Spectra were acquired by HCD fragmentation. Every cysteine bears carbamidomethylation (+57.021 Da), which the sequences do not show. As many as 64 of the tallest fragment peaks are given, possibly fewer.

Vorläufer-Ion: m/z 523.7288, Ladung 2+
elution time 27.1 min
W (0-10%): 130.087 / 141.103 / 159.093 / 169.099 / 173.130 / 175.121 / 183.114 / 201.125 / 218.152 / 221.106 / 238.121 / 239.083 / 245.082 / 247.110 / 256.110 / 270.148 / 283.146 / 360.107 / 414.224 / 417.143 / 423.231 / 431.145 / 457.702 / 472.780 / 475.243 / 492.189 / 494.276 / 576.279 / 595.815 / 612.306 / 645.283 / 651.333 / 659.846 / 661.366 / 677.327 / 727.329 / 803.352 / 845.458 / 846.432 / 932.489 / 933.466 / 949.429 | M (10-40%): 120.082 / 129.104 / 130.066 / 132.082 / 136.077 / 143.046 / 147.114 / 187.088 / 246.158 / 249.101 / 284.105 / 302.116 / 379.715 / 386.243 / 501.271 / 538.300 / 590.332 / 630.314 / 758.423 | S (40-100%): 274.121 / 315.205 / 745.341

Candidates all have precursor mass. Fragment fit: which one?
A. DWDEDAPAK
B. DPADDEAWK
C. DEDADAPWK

A, that is, DWDEDAPAK.

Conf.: 0.99
Assigned peaks: y1+ +K at 147.114, y2+ +A at 218.152, y3+ +P at 315.205, y4+ +A at 386.243, y5+ +D at 501.271, y6+ +E at 630.314, y7+ +D at 745.341, b2+ +DW at 302.116, b3+ +D at 417.143, y1-H2O+ at 129.104, y1-NH3+ at 130.087, y2-NH3+ at 201.125, y6-H2O+ at 612.306, y7-H2O+ at 727.329, y8-NH3++ at 457.702, b2-H2O+ at 284.105, a2+ at 274.121, internal AP-CO at 141.103, internal AP at 169.099, internal DED at 360.107, internal DEDA at 431.145, imm(W) at 159.093